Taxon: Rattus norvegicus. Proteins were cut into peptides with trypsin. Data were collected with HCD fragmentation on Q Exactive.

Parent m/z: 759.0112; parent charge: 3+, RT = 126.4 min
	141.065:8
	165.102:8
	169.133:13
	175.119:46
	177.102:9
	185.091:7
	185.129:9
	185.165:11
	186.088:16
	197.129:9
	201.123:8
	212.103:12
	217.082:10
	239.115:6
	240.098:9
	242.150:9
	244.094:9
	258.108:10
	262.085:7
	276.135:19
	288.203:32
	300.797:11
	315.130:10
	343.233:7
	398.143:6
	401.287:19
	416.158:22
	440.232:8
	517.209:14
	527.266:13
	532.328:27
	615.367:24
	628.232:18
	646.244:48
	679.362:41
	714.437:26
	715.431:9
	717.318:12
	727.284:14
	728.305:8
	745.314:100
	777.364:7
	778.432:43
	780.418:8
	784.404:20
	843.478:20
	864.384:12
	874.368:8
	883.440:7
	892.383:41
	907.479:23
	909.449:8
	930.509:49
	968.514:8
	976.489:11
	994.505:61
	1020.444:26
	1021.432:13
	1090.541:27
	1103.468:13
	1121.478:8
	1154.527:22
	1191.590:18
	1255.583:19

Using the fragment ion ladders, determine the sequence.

Converting the precursor at m/z 759.0112 (3+) to neutral mass gives 2274.012 Da.

The y-ion series, read from the C-terminus, with a start of 19.018 (water plus a proton):
y1 175.119: +156.101 = R
y2 288.203: +113.084 = L/I
y3 401.287: +113.084 = L/I
y4 532.328: +131.041 = M
y5 679.362: +147.034 = M(+15.99)
y6 778.432: +99.070 = V
y7 907.479: +129.047 = E
y8 994.505: +87.026 = S
y9 1154.527: +160.022 = C(+57.02)
y10 1255.583: +101.056 = T
Between the last y ion and the whole peptide (MH+): 1019.44 = unidentified residues

Stepping through the b ions from the N-terminus, beginning from a proton (1.007):
b? 416.158: +415.151 = unidentified residues
b? 517.209: +101.051 = T
b? 646.244: +129.035 = E
b? 745.314: +99.070 = V
b? 892.383: +147.069 = F
b? 1020.444: +128.061 = Q

These singly charged ions give only part of the sequence: <gap 415.151>TEVFQTC[Carbamidomethyl]SEVM[Oxidation]MLLR. I and L are not distinguished.

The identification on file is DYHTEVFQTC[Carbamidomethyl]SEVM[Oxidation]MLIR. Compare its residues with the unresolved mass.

415.151: DYH, 415.149 by calculation
The peptide's calculated mass is 2274.012 Da.

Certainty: good, 95%
Matched peaks: y1 at 175.119; internal SE at 217.082; internal HT at 239.115; internal TC[Carbamidomethyl] at 262.085; internal FQ at 276.135; y2 at 288.203; b3-H2O at 398.143; y3 at 401.287; b3 at 416.158; b4 at 517.209; y4 at 532.328; y5-CH4SO at 615.367; b5-H2O at 628.232; b5 at 646.244; y5 at 679.362; y6-CH4SO at 714.437; a6 at 717.318; b6 at 745.314; y6 at 778.432; y7-CH4SO at 843.478; a7 at 864.384; b7-H2O at 874.368; b7 at 892.383; y7 at 907.479; y8-CH4SO at 930.509; y8-H2O at 976.489; y8 at 994.505; b8 at 1020.444; y9-CH4SO at 1090.541; y9 at 1154.527; y10-CH4SO at 1191.590; y10 at 1255.583